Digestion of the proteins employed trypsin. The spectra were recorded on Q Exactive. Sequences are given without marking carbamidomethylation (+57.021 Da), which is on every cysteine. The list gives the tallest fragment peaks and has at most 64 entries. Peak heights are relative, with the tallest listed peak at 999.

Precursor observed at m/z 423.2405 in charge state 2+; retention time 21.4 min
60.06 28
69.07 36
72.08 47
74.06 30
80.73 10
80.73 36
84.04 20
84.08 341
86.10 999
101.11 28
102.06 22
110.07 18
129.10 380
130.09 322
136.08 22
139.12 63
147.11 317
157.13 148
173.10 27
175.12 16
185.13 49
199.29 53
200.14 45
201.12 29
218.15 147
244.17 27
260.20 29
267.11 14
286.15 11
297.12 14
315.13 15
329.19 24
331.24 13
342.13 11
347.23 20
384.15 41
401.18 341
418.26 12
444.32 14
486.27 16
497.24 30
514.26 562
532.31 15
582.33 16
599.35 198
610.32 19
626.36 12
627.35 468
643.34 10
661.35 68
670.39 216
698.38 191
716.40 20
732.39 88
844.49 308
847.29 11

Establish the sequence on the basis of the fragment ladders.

Precursor record: m/z 423.2405 | charge 2+ | neutral mass 844.466 Da.

y ladder from the C-terminus, baseline water + proton = 19.018:
y1 147.11: +128.09 = K
y2 260.20: +113.09 = L/I
y3 347.23: +87.03 = S
y4 418.26: +71.03 = A
y5 532.31: +114.05 = N
y6 661.35: +129.04 = E
y7 732.39: +71.04 = A
Spacing between the final y ion and MH+: 113.08 = L/I

With a calculated mass of 844.465 Da, IAENASIK is the matched peptide. These steps cannot tell L from I.

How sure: very strong
Peak annotations:
  147.11 y1
  260.20 y2
  347.23 y3
  418.26 y4
  532.31 y5
  661.35 y6
  732.39 y7
  185.13 b2
  129.10 y1-H2O
  130.09 y1-NH3
  201.12 y4-NH3^2+
  643.34 y6-H2O
  157.13 a2
  297.12 int AEN-H2O
  315.13 int AEN
  84.04 E-H2O immonium
  84.08 K-NH3 immonium
  86.10 L/I immonium
  101.11 K immonium
  102.06 E immonium
Probably co-isolated: REDLLAK/2 at m/z 422.75, with y2 218.15, b2 286.15, y3 331.24, b3 401.18, y4 444.32, b4 514.26, b5 627.35, b6 698.38